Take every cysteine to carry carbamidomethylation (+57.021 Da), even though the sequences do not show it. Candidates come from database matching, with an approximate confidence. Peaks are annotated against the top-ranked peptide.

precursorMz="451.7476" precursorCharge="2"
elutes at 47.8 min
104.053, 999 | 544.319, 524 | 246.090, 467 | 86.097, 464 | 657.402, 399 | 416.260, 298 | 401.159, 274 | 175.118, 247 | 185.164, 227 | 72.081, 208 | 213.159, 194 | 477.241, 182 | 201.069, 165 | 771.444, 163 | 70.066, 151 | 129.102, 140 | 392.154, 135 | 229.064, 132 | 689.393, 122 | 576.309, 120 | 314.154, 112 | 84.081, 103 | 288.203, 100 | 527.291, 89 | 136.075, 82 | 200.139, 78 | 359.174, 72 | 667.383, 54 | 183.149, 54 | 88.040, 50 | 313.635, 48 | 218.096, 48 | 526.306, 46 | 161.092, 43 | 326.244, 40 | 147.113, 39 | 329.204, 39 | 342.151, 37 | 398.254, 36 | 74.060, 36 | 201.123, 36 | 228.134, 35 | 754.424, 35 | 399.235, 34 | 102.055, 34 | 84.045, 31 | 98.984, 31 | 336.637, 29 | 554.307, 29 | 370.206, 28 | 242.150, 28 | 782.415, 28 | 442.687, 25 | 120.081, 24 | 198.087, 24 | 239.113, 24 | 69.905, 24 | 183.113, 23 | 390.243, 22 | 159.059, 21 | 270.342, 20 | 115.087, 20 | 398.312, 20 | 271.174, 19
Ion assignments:
84.045 imm. Q-NH3
86.097 imm. L/I
104.053 imm. M
175.118 y1
200.139 int NI-CO
218.096 a2
228.134 int NI
229.064 b2-NH3
242.150 int IQ
246.090 b2
271.174 y2-NH3
288.203 y2
329.204 y5++
342.151 b3-NH3
359.174 b3
370.206 int IQQ
399.235 y3-NH3
416.260 y3
526.306 y4-H2O
527.291 y4-NH3
544.319 y4
657.402 y5
754.424 y6-NH3
771.444 y6
Call: MNIQQIR
Probability: 99%
Alternatives: none close
Modifications: none
Theoretical neutral mass: 901.4804 Da
Mass error: +0.3 ppm
From protein: Beta-lactamase (BATR1942_00315, A0ABM5LT42)
Protein positions: 1-7
Protein's organism: Bacillus atrophaeus
Residues whose order the peaks leave open: none
Probable co-eluting peptide: VILVGGSTR, 2+, precursor 451.28. Ions: b2 213.159, b3 326.244, y5 477.241, y6 576.309, y7 689.393

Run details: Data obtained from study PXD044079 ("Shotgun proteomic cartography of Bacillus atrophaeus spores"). The sample comes from Bacillus atrophaeus ATCC 9372. Shotgun proteomics was used to catalogue the proteome of Bacillus atrophaeus spores, a biological indicator used to test decontamination procedures. Four spore protein samples were analysed. Conditions of this sample: strain: ATCC 9372; material: spores; extract: SDS-PAGE single band, trypsin digest. Digestion: trypsin. Acquisition was done on Q Exactive HF.